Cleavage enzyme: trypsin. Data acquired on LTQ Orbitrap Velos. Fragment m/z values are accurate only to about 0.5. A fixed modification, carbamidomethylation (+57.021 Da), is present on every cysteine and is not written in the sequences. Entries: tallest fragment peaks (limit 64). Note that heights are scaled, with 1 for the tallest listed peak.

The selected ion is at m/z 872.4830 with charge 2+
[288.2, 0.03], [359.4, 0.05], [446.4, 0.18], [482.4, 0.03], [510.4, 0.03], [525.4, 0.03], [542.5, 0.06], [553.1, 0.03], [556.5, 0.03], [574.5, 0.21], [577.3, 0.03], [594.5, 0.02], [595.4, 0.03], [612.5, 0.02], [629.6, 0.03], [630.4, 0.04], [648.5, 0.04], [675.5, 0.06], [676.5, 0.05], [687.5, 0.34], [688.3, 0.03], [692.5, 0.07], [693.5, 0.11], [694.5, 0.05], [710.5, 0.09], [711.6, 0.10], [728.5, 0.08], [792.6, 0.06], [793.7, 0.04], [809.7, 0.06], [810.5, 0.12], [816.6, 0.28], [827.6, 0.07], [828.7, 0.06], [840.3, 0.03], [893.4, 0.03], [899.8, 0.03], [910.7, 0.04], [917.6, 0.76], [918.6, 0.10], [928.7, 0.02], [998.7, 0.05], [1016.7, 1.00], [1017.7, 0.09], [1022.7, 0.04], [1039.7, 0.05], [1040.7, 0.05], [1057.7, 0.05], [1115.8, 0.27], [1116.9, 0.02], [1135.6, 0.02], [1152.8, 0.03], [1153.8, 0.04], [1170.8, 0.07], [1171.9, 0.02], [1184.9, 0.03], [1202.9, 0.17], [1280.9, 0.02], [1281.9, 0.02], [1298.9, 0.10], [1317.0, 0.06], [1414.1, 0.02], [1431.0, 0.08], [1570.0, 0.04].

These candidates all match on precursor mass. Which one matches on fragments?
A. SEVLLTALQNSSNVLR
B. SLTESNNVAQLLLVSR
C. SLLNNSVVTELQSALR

C. Matched b and y ions: 8 for A, 5 for B and 22 for C.

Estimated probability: 0.99
Peaks accounted for:
288.2 y2
359.4 y3
446.4 y4
525.4 b5-NH3
542.5 b5
556.5 y5-H2O
574.5 y5
612.5 b6-NH3
687.5 y6
688.3 y6 isotope
710.5 b7-H2O
711.6 b7-NH3
728.5 b7
809.7 b8-H2O
810.5 b8-NH3
816.6 y7
827.6 b8
910.7 b9-H2O
917.6 y8
918.6 y8 isotope
928.7 b9
998.7 y9-H2O
1016.7 y9
1017.7 y9 isotope
1039.7 b10-H2O
1040.7 b10-NH3
1057.7 b10
1115.8 y10
1116.9 y10 isotope
1152.8 b11-H2O
1153.8 b11-NH3
1170.8 b11
1171.9 b11 isotope
1184.9 y11-H2O
1202.9 y11
1280.9 b12-H2O
1281.9 b12-NH3
1298.9 b12 or y12-H2O
1317.0 y12
1431.0 y13
1570.0 b15